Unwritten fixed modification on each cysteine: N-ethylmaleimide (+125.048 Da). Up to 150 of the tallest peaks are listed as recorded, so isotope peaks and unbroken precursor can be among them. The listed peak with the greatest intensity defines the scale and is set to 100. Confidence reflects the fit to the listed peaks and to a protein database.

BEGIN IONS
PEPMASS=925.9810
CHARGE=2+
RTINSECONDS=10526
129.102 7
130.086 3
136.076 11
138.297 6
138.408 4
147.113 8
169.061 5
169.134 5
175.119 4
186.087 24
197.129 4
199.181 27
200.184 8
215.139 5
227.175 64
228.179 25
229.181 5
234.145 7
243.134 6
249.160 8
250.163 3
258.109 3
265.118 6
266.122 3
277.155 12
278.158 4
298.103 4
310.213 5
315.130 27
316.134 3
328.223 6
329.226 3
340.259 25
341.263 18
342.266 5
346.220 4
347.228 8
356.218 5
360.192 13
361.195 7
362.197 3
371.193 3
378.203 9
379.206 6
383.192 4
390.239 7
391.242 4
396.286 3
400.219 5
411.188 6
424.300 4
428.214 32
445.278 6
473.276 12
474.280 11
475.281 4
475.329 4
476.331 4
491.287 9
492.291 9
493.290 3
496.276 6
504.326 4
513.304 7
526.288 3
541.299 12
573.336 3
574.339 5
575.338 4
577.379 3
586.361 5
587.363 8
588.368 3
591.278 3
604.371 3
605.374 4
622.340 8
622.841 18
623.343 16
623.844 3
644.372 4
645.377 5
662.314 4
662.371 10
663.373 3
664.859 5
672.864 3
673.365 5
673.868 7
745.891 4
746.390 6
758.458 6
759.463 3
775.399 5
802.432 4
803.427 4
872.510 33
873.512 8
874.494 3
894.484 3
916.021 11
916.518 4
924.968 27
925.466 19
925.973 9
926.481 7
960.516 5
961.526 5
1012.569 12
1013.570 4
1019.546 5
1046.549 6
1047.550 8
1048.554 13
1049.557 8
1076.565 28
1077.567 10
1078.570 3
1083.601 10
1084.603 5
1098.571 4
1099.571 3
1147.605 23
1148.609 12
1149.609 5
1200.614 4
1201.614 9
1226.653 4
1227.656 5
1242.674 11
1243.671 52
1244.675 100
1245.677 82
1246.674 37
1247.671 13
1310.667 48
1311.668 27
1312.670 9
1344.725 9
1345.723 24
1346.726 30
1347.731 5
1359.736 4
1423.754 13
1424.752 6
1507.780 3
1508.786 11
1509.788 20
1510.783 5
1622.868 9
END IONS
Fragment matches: 129.102: y1-H2O | 130.086: y1-NH3 | 136.076: immonium Y | 147.113: y1 | 169.061: b2-NH3 | 186.087: b2 | 234.145: y2 | 298.103: b3-NH3 | 315.130: b3 | 316.134: b3 M+1 | 347.228: y3 | 356.218: int(ELI) | 371.193: int(QEL) | 390.239: int(LIY) | 391.242: int(LIY) M+1 | 400.219: a4 | 411.188: b4-NH3 | 428.214: b4 | 513.304: a5 | 526.288: int(PISEV) | 541.299: b5 | 662.371: y6 | 663.373: y6 M+1 | 775.399: b7 | 872.510: y8 | 873.512: y8 M+1 | 1012.569: y10-CH4SO | 1013.570: y10-CH4SO M+1 | 1019.546: y9 | 1076.565: y10 | 1077.567: y10 M+1 | 1078.570: y10 M+2 | 1083.601: y11-CH4SO | 1084.603: y11-CH4SO M+1 | 1147.605: y11 | 1148.609: y11 M+1 | 1149.609: y11 M+2 | 1246.674: y12-CH4SO | 1247.671: y12-CH4SO M+1 | 1310.667: y12 | 1311.668: y12 M+1 | 1312.670: y12 M+2 | 1423.754: y13 | 1424.752: y13 M+1
Candidates:
* GQELIYAGM[Oxidation]PISEVLSK, probability 0.99
Precursor mass error: -1.1 ppm
Intensity explained: 33%
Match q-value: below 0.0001
Observed mass: 1849.947 Da
Residues whose order the peaks leave open: G1-Q2, P10-I11, S12-V14

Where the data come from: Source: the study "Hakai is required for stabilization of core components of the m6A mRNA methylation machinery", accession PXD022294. The sample analysed here came from Drosophila melanogaster. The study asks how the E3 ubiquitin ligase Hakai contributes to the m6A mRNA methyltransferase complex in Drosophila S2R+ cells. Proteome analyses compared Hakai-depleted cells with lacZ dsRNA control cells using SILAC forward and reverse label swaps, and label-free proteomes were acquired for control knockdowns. Experimental condition: strain: S2R+; material: cells; genotype: control knockdown (lacZ dsRNA). Digestion enzyme: trypsin. The measurements used Q Exactive Plus as the mass spectrometer and HCD for fragmentation.